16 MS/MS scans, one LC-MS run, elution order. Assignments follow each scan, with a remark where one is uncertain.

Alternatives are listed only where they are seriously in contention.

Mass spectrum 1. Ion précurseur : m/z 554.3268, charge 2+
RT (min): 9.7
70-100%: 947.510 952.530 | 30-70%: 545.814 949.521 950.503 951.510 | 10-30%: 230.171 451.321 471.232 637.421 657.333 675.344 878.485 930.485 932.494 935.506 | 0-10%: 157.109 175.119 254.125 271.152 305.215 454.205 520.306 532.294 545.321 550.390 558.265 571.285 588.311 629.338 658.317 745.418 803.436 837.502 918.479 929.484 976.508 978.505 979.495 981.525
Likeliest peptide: RNAESVK[TMTpro]
Confidence: tentative, 40%
Precursor neutral mass: 1106.639 Da
Peak assignments: 254.125 b2-NH3 | 271.152 b2 | 305.215 tag ion | 451.321 y1 | 454.205 b4-NH3 | 471.232 b4 | 545.321 p-H2O(2+) | 545.814 p-NH3(2+) | 550.390 y2 | 558.265 b5 | 629.338 a6 | 637.421 y3 | 657.333 b6 | 837.502 y5

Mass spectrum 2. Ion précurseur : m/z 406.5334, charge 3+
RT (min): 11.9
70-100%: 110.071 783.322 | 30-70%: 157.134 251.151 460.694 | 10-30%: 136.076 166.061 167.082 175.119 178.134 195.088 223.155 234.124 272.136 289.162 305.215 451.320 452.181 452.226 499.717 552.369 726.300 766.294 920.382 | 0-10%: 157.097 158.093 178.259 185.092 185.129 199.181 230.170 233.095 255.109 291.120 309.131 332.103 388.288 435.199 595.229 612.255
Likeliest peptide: ALLHGNC[Carbamidomethyl]YNR
Confidence: confident, 99%
Modifications: carbamidomethylation on C7
Explained intensity: 76%
Bonds covered: 8 of 9
From protein: Carnitine O-palmitoyltransferase 1, muscle isoform (Cpt1b, Q924X2)
Precursor neutral mass: 1216.578 Da
Order not fixed by the main ion series: A1-L2
Peak assignments: 110.071 immonium H | 136.076 immonium Y | 157.134 a2 | 158.093 y1-NH3 | 175.119 y1 | 185.129 b2 | 195.088 int(HG) | 223.155 int(LH-CO) | 251.151 int(LH) | 272.136 y2-NH3 | 289.162 y2 | 309.131 int(HGN) | 332.103 int(GNC[Carbamidomethyl]) | 435.199 y3-NH3 | 452.181 y7-NH3(2+) | 452.226 y3 | 460.694 y7(2+) | 595.229 y4-NH3 | 612.255 y4 | 726.300 y5 | 766.294 y6-NH3 | 783.322 y6 | 920.382 y7

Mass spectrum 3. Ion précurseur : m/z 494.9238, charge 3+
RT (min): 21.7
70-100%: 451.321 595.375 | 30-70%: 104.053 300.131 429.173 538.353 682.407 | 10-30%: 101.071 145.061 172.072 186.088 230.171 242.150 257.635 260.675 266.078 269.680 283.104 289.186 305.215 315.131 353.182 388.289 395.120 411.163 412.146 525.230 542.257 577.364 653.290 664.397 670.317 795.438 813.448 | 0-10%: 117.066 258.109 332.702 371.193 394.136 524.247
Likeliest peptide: NGQEIQMSGSK[TMTpro]
Confidence: confident, 99%
Modifications: a TMTpro tag on K11
Explained intensity: 92%
Bonds covered: 9 of 10
From protein: Myosin-binding protein C, cardiac-type (Mybpc3, O70468)
Precursor neutral mass: 1481.750 Da
Order not fixed by the main ion series: N1-G2
Peak assignments: 101.071 immonium Q | 104.053 immonium M | 117.066 int(SG-CO) | 145.061 int(SG) | 172.072 b2 | 186.088 int(GQ) | 242.150 int(IQ) | 258.109 int(QE) | 260.675 y2-H2O(2+) | 269.680 y2(2+) | 283.104 b3-NH3 | 289.186 y3-H2O(2+) | 300.131 b3 | 305.215 tag ion | 315.131 int(GQE) | 332.702 y4-H2O(2+) | 353.182 int(QEI-H2O) | 371.193 int(QEI) | 411.163 b4-H2O | 412.146 b4-NH3 | 429.173 b4 | 451.321 y1 | 524.247 b5-H2O | 525.230 b5-NH3 | 538.353 y2 | 542.257 b5 | 577.364 y3-H2O | 595.375 y3 | 653.290 b6-NH3 | 664.397 y4-H2O | 670.317 b6 | 682.407 y4 | 795.438 y5-H2O | 813.448 y5

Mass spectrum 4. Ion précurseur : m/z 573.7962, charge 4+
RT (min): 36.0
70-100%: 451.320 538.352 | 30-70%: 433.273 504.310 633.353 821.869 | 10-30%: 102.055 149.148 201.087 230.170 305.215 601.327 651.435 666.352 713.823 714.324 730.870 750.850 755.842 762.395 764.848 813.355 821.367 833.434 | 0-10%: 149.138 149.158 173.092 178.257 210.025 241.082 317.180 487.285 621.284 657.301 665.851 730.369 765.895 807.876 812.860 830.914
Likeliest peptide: [TMTpro]-QAEEAEEQANTNLSK[TMTpro] + a sodium ion in place of a proton (+21.982 Da) (site open)
Confidence: fairly confident, 90%
Precursor neutral mass: 2291.156 Da
Peak assignments: 102.055 immonium E | 173.092 int(AE-CO) | 201.087 int(AE) | 305.215 tag ion | 433.273 b1 | 451.320 y1 | 487.285 b2-NH3 | 504.310 b2 | 538.352 y2 | 633.353 b3 | 651.435 y3 | 665.851 y9(2+) | 666.352 y9(2+)+i | 730.369 y10(2+) | 762.395 b4 | 765.895 y11(2+) | 833.434 b5

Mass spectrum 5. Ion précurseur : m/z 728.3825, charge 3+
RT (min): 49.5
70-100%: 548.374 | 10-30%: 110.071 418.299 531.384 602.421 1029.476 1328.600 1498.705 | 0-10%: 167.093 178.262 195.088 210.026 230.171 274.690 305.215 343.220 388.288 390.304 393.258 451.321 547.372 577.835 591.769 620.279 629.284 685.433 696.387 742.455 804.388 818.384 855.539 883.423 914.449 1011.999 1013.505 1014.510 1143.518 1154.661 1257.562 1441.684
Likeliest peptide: [TMTpro]-M[Oxidation]ATDMSQ[Deamidated]GELIHPK[TMTpro]
Confidence: doubtful, 20%
Alternatives: [TMTpro]-MATDM[Oxidation]SQ[Deamidated]GELIHPK[TMTpro] (doubtful, 5%)
The doubt is over which residue is modified.
Precursor neutral mass: 2182.126 Da
Peak assignments (best match): 110.071 immonium H | 274.690 y2(2+) | 305.215 tag ion | 343.220 y3(2+) | 451.321 y1 | 548.374 y2 | 685.433 y3 | 818.384 b12(2+) | 1498.705 b11

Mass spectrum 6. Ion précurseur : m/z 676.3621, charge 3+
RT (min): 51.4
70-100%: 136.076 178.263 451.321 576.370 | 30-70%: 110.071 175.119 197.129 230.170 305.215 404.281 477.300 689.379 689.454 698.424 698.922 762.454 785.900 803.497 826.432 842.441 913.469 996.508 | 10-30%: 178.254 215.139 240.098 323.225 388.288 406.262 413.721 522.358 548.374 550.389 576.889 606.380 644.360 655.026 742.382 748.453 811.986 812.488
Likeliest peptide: [TMTpro]-ATVLNYM[Oxidation]SHC[Carbamidomethyl]IQIR at M+1
Confidence: fairly confident, 90%
Modifications: a TMTpro tag on the N-terminus, oxidation on M7 and carbamidomethylation on C10
Explained intensity: 44%
Bonds covered: 8 of 13
From protein: Pregnancy zone protein (Pzp, Q61838)
Precursor neutral mass: 2026.064 Da (M+1 peak)
Order not fixed by the main ion series: A1-T2, Y6-M7, C10-I13
Peak assignments: 110.071 immonium H | 136.076 immonium Y | 175.119 y1 | 305.215 tag ion | 413.721 y6(2+) | 477.300 b2 | 548.374 a3 | 576.370 b3 | 689.379 y5 | 689.454 b4 | 803.497 b5 | 826.432 y6 | 913.469 y7 | 996.508 y8-CH4SO

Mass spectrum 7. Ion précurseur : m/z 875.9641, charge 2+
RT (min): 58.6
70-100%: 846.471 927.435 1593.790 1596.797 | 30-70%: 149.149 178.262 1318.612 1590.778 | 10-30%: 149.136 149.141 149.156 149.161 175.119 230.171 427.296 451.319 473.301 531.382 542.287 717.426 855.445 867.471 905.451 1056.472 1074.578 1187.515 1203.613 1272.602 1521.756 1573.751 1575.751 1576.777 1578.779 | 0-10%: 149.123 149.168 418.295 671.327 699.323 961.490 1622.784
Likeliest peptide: [TMTpro]-NEEIDEMIK[TMTpro] + a sodium ion in place of a proton (+21.982 Da) (site open)
Confidence: fairly confident, 90%
From protein: Myosin regulatory light chain 2, ventricular/cardiac muscle isoform (Myl2, P51667)
Precursor neutral mass: 1749.914 Da
Peak assignments: 451.319 y1 | 927.435 b5 | 961.490 y5 | 1056.472 b6 | 1074.578 y6 | 1187.515 b7 | 1203.613 y7

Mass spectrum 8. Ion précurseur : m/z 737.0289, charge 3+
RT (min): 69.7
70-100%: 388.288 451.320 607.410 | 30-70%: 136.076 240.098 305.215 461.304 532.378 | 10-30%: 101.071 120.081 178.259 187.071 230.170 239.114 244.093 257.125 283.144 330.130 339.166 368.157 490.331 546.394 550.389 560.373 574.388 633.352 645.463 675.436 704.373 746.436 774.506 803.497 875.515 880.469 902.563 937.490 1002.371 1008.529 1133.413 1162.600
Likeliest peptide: TGYESGDYEMLGEGLGVK[TMTpro]
Confidence: fairly confident, 90%
Modifications: a TMTpro tag on K18
Explained intensity: 36%
Bonds covered: 5 of 17
From protein: Dynactin subunit 2 (Dctn2, Q99KJ8)
Precursor neutral mass: 2208.065 Da
Order not fixed by the main ion series: T1-E9, L11-L15
Peak assignments: 136.076 immonium Y | 244.093 int(GEG) | 305.215 tag ion | 451.320 y1 | 532.378 y2-H2O | 550.389 y2 | 607.410 y3 | 1002.371 b9 | 1133.413 b10

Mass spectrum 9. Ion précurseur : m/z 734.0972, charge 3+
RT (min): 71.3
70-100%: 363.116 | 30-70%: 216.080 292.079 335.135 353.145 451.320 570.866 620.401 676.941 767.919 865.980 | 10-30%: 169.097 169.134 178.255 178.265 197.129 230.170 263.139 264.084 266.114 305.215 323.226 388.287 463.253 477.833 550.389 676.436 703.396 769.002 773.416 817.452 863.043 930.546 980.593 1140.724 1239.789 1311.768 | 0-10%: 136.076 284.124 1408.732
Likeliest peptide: C[Carbamidomethyl]MALSTAILVGEAK[TMTpro]K[TMTpro]
Confidence: confident, 99%
Modifications: carbamidomethylation on C1, a TMTpro tag on K14 and a TMTpro tag on K15
Explained intensity: 45%
Bonds covered: 9 of 14
From protein: Methylmalonate-semialdehyde/malonate-semialdehyde dehydrogenase [acylating], mitochondrial (Aldh6a1, Q9EQ20)
Precursor neutral mass: 2199.270 Da
Order not fixed by the main ion series: C1-M2, S5-T6, A7-I8, G11-E12, A13-K14
Peak assignments: 264.084 a2 | 292.079 b2 | 305.215 tag ion | 363.116 b3 | 451.320 y1 | 477.833 y3(2+) | 570.866 y5(2+) | 620.401 y6(2+) | 676.941 y7(2+) | 769.002 y9(2+) | 863.043 y11(2+) | 1140.724 y5 | 1239.789 y6

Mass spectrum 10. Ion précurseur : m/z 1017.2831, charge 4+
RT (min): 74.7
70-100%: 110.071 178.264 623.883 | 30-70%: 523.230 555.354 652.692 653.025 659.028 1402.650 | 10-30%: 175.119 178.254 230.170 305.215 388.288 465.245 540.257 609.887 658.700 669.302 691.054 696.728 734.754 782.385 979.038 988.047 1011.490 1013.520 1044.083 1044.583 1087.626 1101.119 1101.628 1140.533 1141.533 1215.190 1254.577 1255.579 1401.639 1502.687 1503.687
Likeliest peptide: [TMTpro]-C[Carbamidomethyl]VIK[TMTpro]HPNGTQETILLNHTFNETQIEW[Dioxidation]FR
Confidence: fairly confident, 85%
Modifications: a TMTpro tag on the N-terminus, carbamidomethylation on C1, a TMTpro tag on K4 and dioxidation on W26
Explained intensity: 57%
Bonds covered: 14 of 27
From protein: Aconitate hydratase, mitochondrial (Aco2, Q99KI0)
Precursor neutral mass: 4065.103 Da
Order not fixed by the main ion series: V2-K4, P6-T12, L14-H17, T22-Q23, W26-F27
Peak assignments: 110.071 immonium H | 175.119 y1 | 305.215 tag ion | 465.245 b1 | 523.230 y3-NH3 | 540.257 y3 | 555.354 b4(2+) | 623.883 b5(2+) | 658.700 b12(3+) | 659.028 b12(3+)+i | 669.302 y4 | 782.385 y5 | 1011.490 y7 | 1044.083 b13(2+) | 1044.583 b13(2+)+i | 1140.533 y8 | 1141.533 y8+i | 1254.577 y9 | 1255.579 y9+i | 1401.639 y10 | 1502.687 y11 | 1503.687 y11+i

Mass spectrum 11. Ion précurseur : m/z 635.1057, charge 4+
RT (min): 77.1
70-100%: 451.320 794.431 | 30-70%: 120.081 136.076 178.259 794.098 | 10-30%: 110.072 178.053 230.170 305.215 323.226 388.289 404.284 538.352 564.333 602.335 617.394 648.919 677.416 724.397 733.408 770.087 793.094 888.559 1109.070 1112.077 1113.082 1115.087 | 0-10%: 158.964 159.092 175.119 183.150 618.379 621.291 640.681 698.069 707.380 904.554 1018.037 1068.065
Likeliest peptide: [TMTpro]-VVDDWANDGWGLK[TMTpro]K[TMTpro] plus a sodium ion in place of a proton (+21.982 Da), site not determined
Confidence: tentative, 40%
Precursor neutral mass: 2536.394 Da
Peak assignments: 159.092 immonium W | 305.215 tag ion | 404.284 b1 | 451.320 y1 | 602.335 y10(3+) | 618.379 b3 | 640.681 y11(3+) | 648.919 y6(2+) | 733.408 b4 | 1018.037 y12(2+)

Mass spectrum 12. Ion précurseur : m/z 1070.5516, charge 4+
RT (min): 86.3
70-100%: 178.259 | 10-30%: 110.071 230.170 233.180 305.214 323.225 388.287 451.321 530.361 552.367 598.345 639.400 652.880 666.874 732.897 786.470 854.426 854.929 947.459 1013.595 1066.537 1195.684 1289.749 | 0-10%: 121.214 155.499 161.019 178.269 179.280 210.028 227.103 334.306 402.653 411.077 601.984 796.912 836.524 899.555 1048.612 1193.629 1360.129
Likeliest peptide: K[TMTpro]PFGNSLFHMEDGEPYC[Carbamidomethyl]EK[TMTpro]DYINLFSTK[TMTpro]
Confidence: fairly confident, 90%
Alternatives: [TMTpro]-KPFGNSLFHMEDGEPYC[Carbamidomethyl]EK[TMTpro]DYINLFSTK[TMTpro] (doubtful, 10%)
The doubt is over which residue is modified.
Modifications: a TMTpro tag on K1, carbamidomethylation on C17, a TMTpro tag on K19 and a TMTpro tag on K28
Explained intensity: 52%
Bonds covered: 14 of 27
From protein: LIM domain-binding protein 3 (Ldb3, Q9JKS4)
Precursor neutral mass: 4278.177 Da
Order not fixed by the main ion series: K1-P2, F3-L7, M10-E11, G13-E14, P15-D20, Y21-I22
Peak assignments (best match): 110.071 immonium H | 227.103 int(EP) | 305.214 tag ion | 451.321 y1 | 530.361 b2 | 552.367 y2 | 598.345 b8(2+) | 639.400 y3 | 666.874 b9(2+) | 786.470 y4 | 796.912 b11(2+) | 854.426 b12(2+) | 854.929 b12(2+)+i | 899.555 y5 | 947.459 b14(2+) | 1013.595 y6 | 1048.612 b7 | 1193.629 y14(2+) | 1195.684 b8 | 1289.749 y8

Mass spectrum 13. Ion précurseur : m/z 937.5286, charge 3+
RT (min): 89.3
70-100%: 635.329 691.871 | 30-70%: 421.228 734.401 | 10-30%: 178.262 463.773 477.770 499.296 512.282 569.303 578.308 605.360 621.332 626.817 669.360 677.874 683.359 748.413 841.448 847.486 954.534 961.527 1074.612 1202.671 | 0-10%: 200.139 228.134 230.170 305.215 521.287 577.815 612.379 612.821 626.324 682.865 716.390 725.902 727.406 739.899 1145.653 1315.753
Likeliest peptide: [TMTpro]-GHLDNISNNLLIGAINIEN[Ammonia-loss]GK[TMTpro]
Confidence: leaning, 75%
Precursor neutral mass: 2809.564 Da
Peak assignments: 200.139 int(NI-CO) | 228.134 int(NI) | 305.215 tag ion | 421.228 b5(2+) | 477.770 b6(2+) | 499.296 b2 | 512.282 b7-H2O(2+) | 521.287 b7(2+) | 569.303 b8-H2O(2+) | 578.308 b8(2+) | 605.360 y3 | 612.379 b3 | 626.324 b9-H2O(2+) | 626.817 b9-NH3(2+) | 635.329 b9(2+) | 682.865 b10-H2O(2+) | 683.359 b10-NH3(2+) | 691.871 b10(2+) | 716.390 y4-H2O | 727.406 b4 | 734.401 y4 | 739.899 b11-NH3(2+) | 748.413 b11(2+) | 841.448 b5 | 847.486 y5 | 954.534 b6 | 961.527 y6 | 1074.612 y7 | 1145.653 y8 | 1202.671 y9 | 1315.753 y10

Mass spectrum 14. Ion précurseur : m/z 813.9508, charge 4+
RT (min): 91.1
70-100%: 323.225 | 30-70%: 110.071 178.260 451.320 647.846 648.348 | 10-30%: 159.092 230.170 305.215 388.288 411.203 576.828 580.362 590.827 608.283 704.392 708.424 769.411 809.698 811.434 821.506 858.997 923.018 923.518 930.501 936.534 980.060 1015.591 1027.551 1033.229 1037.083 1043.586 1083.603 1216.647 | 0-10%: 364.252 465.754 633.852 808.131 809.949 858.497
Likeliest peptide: [TMTpro]-ELWQSIHN[Ammonia-loss]LEAEK[TMTpro]FDLQEK[TMTpro]
Confidence: leaning, 75%
Precursor neutral mass: 3251.774 Da
Peak assignments: 110.071 immonium H | 159.092 immonium W | 305.215 tag ion | 451.320 y1 | 580.362 y2 | 590.827 b7-H2O(2+) | 648.348 b8(2+) | 708.424 y3 | 769.411 b10(2+) | 809.698 p-NH3(4+) | 809.949 p-NH3(4+)+i | 811.434 b15(3+) | 821.506 y4 | 858.497 y9(2+) | 858.997 y9(2+)+i | 923.018 y10(2+) | 923.518 y10(2+)+i | 930.501 b5-H2O | 936.534 y5 | 1043.586 b6-H2O | 1083.603 y6 | 1216.647 b15(2+)

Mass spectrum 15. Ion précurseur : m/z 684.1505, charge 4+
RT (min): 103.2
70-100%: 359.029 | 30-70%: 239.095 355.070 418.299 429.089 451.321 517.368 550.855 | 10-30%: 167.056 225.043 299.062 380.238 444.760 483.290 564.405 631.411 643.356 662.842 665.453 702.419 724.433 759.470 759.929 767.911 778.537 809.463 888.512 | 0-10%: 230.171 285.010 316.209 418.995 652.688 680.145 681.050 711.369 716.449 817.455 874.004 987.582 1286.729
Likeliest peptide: no confident match
Precursor neutral mass: 2732.573 Da

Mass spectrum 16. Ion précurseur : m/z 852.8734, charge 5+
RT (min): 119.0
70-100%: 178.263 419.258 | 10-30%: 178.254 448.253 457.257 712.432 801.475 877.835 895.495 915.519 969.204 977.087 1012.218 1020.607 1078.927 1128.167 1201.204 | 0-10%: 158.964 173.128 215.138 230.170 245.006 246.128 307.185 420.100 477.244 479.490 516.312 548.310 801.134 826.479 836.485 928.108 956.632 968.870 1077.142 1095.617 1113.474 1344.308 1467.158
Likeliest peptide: [TMTpro]-NPPVNSLSLEC[Carbamidomethyl]LTEFTISLEK[TMTpro]LENDK[TMTpro]SIR at M+1
Confidence: fairly confident, 90%
Modifications: a TMTpro tag on the N-terminus, carbamidomethylation on C11, a TMTpro tag on K21 and a TMTpro tag on K26
Explained intensity: 44%
Bonds covered: 11 of 28
From protein: Enoyl-CoA delta isomerase 1, mitochondrial (Eci1, P42125)
Precursor neutral mass: 4259.331 Da (M+1 peak)
Order not fixed by the main ion series: P3-V4, S6-E10, T13-E14, F15-T16, L19-R29
Peak assignments: 419.258 b1 | 516.312 b2 | 712.432 b4 | 801.134 y15(3+) | 801.475 y15(3+)+i | 826.479 b5 | 877.835 y17(3+) | 895.495 b6-H2O | 915.519 y18(3+) | 968.870 y19(3+) | 969.204 y19(3+)+i | 977.087 y11(2+) | 1020.607 y12(2+) | 1077.142 y13(2+) | 1095.617 b8-H2O | 1201.204 y15(2+)

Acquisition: Sample from Mus musculus. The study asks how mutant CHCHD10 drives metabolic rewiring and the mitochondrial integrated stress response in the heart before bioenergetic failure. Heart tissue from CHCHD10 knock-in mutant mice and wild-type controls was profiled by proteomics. Recorded for this sample: material: heart. Proteolysis was carried out with trypsin. These are HCD spectra acquired on Orbitrap Fusion Lumos.